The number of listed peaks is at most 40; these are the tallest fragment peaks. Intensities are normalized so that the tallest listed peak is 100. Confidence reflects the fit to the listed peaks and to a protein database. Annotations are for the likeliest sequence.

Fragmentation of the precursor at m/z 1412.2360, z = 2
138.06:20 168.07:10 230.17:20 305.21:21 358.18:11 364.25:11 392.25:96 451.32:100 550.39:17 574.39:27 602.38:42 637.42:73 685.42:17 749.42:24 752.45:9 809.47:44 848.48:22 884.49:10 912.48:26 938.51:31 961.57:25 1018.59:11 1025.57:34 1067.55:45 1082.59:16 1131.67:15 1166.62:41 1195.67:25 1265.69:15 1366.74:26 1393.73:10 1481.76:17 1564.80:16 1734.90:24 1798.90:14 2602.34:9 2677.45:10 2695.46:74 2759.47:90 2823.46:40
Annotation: y1 +K[TMTpro] = 451.32; y2 +V = 550.39; y3 +S = 637.42; y4 +D = 752.45; y5 +G = 809.47; y6 +E = 938.51; y7 +E = 1067.55; y8 +V = 1166.62; y9 +V = 1265.69; y10 +T = 1366.74; y11 +D = 1481.76; y14 +GLM[Oxidation] = 1798.90; b1 +[TMTpro]-S = 392.25; b3 +PI = 602.38; b4 +M[Oxidation] = 749.42; b5 +Y = 912.48; b6 +L = 1025.57; b7 +G = 1082.59; b8 +L = 1195.67; y12-CH4SO = 1564.80; y14-CH4SO = 1734.90; b4-CH4SO = 685.42; b5-CH4SO = 848.48; b6-CH4SO = 961.57; b7-CH4SO = 1018.59; b8-CH4SO = 1131.67; b10-CH4SO = 1393.73; a1 = 364.25; a3 = 574.39; a5 = 884.49; p = 2823.46; int. PIM[Oxidation] = 358.18; whole tag = 305.21
Top candidate: [TMTpro]-SPIM[Oxidation]YLGLM[Oxidation]DTVVEEGDSVK[TMTpro]
Chance of being right: 99%
Formula: C111[13C]14H205N23[15N]4O41S2 | Calculated monoisotopic mass: 2822.4579 Da | Share of listed intensity explained: 80% | Cleavages seen: 18 of 19 | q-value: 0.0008 | Protein match: Titin (TTN, A0A9F5I8Y1) | Precursor neutral mass: 2822.457 Da | Order not shown by the fragments: P2-I3

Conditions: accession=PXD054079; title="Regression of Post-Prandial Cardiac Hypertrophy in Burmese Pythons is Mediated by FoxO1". The sample was sourced from Python bivittatus. The sample was digested using trypsin. The mass spectrometer used for acquisition was Q Exactive HF-X. Peaks come from MaxQuant's processed lists, in which most multiply charged fragments are given as 1+.